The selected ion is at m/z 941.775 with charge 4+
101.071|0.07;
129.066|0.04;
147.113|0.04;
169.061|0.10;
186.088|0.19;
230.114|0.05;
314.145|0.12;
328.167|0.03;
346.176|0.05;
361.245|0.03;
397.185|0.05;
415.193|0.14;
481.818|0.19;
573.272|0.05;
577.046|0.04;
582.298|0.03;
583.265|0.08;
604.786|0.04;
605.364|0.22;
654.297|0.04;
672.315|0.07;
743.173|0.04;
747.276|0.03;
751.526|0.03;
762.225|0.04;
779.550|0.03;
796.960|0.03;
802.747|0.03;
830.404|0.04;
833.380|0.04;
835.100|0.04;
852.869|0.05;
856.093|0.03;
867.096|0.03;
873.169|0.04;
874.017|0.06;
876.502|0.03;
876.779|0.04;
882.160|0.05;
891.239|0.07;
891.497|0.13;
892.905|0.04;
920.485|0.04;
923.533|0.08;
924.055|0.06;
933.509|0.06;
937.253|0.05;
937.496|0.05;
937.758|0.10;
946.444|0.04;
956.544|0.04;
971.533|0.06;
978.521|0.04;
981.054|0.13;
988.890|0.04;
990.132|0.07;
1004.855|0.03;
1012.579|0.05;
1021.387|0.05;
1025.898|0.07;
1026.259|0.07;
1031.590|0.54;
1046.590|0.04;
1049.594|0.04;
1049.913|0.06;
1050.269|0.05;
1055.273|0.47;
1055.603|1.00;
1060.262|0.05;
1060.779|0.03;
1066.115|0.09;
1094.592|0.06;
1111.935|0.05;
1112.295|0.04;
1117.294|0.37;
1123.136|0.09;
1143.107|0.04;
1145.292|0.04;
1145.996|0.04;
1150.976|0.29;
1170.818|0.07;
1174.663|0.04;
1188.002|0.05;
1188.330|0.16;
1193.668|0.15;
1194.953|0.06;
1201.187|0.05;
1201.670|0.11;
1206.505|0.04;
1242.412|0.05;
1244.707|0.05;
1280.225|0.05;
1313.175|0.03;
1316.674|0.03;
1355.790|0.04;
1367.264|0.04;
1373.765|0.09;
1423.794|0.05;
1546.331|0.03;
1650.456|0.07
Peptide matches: {"GQQTWAPERPLVGVNGLDVTSLRPFDLVIPFTIK": 0.90}
Elemental formula: C174H275N45O48
Theoretical neutral mass: 3763.0461 Da
Protein match: Filamin-A (FLNA, P21333)
Position in protein: 1767-1800
Organism: Homo sapiens
Measured neutral mass: 3763.071 Da
Order not fixed by the main ion series: G1-Q2, P7-R9, P10-V12, G13-V14, G16-L17, T20-I29, P30-F31, T32-I33
Fragment annotation: imm Q at 101.071, y1 at 147.113, b2-NH3 at 169.061, b2 at 186.088, int. QT at 230.114, b3 at 314.145, int. PFT-H2O at 328.167, int. PFT at 346.176, y3 at 361.245, b4-H2O at 397.185, b4 at 415.193, b5-H2O at 583.265, y5 at 605.364, b6-H2O at 654.297, b6 at 672.315, y15++ at 874.017, y16++ at 923.533, parent-H2O++++ at 937.253, y17++ at 981.054, y28+++ at 1031.590, y29+++ at 1055.273, y29+++ 13C at 1055.603, y19++ at 1066.115, y30+++ at 1117.294, y20++ at 1123.136, y31+++ at 1150.976, y32+++ at 1193.668, y22++ at 1201.187, y25++ at 1355.790

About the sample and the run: Sample: Homo sapiens. Fragmentation used: HCD.